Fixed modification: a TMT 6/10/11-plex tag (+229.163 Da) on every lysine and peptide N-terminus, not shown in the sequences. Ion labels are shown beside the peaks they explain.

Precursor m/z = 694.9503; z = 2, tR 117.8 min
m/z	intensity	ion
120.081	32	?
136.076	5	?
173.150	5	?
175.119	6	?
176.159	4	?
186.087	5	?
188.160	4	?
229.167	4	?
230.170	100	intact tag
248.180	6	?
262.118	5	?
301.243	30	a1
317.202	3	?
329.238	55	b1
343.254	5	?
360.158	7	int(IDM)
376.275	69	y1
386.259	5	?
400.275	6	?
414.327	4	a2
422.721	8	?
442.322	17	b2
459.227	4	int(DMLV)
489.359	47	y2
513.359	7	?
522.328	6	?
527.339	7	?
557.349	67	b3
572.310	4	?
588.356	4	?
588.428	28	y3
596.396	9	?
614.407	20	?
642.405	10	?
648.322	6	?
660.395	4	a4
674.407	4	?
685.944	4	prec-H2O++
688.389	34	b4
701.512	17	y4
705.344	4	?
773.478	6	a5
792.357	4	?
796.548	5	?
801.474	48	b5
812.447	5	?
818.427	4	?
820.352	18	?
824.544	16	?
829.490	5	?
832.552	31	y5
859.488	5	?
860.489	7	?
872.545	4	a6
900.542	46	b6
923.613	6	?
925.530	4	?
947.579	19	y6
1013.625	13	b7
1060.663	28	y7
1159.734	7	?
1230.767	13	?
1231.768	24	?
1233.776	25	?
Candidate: VIDMLVIK (99%)
Formula: C59[13C]8H119N11[15N]2O15S
Error: -1.3 ppm
Bonds covered: 7 of 7
Protein's organism: Drosophila melanogaster

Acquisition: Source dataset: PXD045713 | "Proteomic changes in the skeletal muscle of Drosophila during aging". Sample from Drosophila melanogaster. Sample conditions: run type: fraction series; strain: w1118; material: thorax (skeletal muscle), male; mixed conditions: age 1 week and 8 weeks; fraction: 12. The digesting enzyme was trypsin. Which instrument and fragmentation? Orbitrap Fusion and HCD.